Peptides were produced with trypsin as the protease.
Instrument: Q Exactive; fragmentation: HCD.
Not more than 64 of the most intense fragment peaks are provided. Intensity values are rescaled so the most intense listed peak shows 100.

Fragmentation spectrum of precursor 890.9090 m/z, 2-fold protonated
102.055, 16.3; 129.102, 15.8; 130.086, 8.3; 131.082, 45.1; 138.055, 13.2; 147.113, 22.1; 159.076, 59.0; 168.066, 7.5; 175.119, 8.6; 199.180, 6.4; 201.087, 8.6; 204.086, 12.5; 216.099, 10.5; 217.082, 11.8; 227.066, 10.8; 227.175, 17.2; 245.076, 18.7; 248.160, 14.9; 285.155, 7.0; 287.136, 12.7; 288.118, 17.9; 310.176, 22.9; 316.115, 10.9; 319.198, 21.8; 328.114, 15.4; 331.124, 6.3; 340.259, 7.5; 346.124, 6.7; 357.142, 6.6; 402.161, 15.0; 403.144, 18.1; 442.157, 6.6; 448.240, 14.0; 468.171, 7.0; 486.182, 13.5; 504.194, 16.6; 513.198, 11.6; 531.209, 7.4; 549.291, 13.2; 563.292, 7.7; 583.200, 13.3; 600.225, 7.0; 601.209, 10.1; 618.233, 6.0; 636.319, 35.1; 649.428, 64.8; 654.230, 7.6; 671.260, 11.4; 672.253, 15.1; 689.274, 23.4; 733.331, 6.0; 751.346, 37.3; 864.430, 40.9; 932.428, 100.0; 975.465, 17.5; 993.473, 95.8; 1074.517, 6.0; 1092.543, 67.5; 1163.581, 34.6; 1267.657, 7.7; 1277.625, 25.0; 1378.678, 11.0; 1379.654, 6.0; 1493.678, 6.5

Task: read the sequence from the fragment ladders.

The precursor appears at m/z 890.9090 with charge 2+; its neutral mass is 1779.803 Da.

Series: y; read from: C-terminus; start: water plus a proton (19.018):
y1 147.113: +128.095 = K
y2 248.160: +101.047 = T
y3 319.198: +71.038 = A
y4 448.240: +129.042 = E
y5 549.291: +101.051 = T
y6 636.319: +87.028 = S
y7 751.346: +115.027 = D
y8 864.430: +113.084 = L/I
y9 993.473: +129.043 = E
y10 1092.543: +99.070 = V
y11 1163.581: +71.038 = A
y12 1277.625: +114.044 = N
y13 1378.678: +101.053 = T
Gap between the last y ion and the whole peptide (MH+): 402.13 = a gap, left open

b series, N-terminal end first, starting from the mass of a proton (1.007):
b2 159.076: +158.069 = a mass that would fit A + S, or G + T
b3 288.118: +129.042 = E
b4 403.144: +115.026 = D
b5 504.194: +101.050 = T
b6 618.233: +114.039 = N
b7 689.274: +71.041 = A

Combined: {158.069}EDTNAVELDSTEATK. These steps give only the mass of each gap. I and L are not distinguished.

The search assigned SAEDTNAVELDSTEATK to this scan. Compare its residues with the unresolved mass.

158.069 = SA (calculated 158.069)
The peptide's calculated mass is 1779.801 Da.

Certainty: 0.99
Explained peaks: 102.055 Imm-E, 129.102 y1-H2O, 130.086 y1-NH3, 131.082 a2, 147.113 y1, 159.076 b2, 201.087 int(AE), 216.099 int(TN), 217.082 int(DT), 227.066 int(ED-H2O), 245.076 int(ED), 248.160 y2, 285.155 int(NAV), 287.136 int(TNA), 288.118 b3, 316.115 int(AED), 319.198 y3, 328.114 int(EDT-H2O), 331.124 int(DTN), 346.124 int(EDT), 402.161 int(DTNA), 403.144 b4, 448.240 y4, 486.182 b5-H2O, 504.194 b5, 549.291 y5, 600.225 b6-H2O, 601.209 b6-NH3, 618.233 b6, 636.319 y6, 671.260 b7-H2O, 672.253 b7-NH3, 689.274 b7, 733.331 y7-H2O, 751.346 y7, 864.430 y8, 975.465 y9-H2O, 993.473 y9, 1092.543 y10, 1163.581 y11, 1277.625 y12, 1378.678 y13